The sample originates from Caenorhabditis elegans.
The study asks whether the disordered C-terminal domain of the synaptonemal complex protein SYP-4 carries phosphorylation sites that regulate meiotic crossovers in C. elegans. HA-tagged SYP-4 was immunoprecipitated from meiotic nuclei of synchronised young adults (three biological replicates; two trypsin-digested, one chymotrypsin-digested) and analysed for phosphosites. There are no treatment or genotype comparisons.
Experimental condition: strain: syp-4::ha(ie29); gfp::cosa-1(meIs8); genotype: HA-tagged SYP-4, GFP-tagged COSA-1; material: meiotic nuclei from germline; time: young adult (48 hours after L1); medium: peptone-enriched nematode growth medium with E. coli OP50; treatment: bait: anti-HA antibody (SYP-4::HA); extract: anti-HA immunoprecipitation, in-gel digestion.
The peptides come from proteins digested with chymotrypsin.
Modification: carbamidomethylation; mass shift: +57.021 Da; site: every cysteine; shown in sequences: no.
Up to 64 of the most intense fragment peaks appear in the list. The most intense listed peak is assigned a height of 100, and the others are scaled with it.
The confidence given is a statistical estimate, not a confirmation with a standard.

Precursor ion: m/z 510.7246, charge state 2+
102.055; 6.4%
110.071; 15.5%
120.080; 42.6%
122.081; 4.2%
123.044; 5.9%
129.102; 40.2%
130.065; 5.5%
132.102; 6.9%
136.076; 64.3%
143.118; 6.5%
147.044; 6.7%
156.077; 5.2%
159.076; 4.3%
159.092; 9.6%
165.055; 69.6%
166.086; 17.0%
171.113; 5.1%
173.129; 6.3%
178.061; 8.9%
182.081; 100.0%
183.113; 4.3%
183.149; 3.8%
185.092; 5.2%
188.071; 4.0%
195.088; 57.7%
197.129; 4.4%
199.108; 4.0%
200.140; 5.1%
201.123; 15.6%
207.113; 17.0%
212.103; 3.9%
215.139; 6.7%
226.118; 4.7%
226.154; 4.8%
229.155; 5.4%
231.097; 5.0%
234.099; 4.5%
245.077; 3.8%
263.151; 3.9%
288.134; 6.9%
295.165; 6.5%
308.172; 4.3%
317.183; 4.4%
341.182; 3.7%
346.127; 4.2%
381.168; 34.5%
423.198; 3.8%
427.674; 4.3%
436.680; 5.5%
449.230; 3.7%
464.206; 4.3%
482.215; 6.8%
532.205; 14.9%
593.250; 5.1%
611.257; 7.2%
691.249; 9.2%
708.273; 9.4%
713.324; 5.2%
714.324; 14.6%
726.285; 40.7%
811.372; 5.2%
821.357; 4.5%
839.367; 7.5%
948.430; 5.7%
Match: GHWTEDLY
Conf.: secure, 99%
Chemical formula: C47H61N11O15
Precursor mass error: -0.2 ppm
Species: Caenorhabditis elegans
Precursor neutral mass: 1019.435 Da
Specificity: one end was not made by the enzyme
Residues the ladder does not order: G1-H2
Identified fragments:
m/z 102.055: imm. E
m/z 110.071: imm. H
m/z 136.076: imm. Y
m/z 159.092: imm. W
m/z 182.081: y1
m/z 195.088: b2
m/z 231.097: int TE
m/z 245.077: int ED
m/z 288.134: int WT
m/z 295.165: y2
m/z 346.127: int TED
m/z 381.168: b3
m/z 464.206: b4-18
m/z 482.215: b4
m/z 532.205: int WTED
m/z 593.250: b5-18
m/z 611.257: b5
m/z 708.273: b6-18
m/z 726.285: b6
m/z 811.372: a7
m/z 821.357: b7-18
m/z 839.367: b7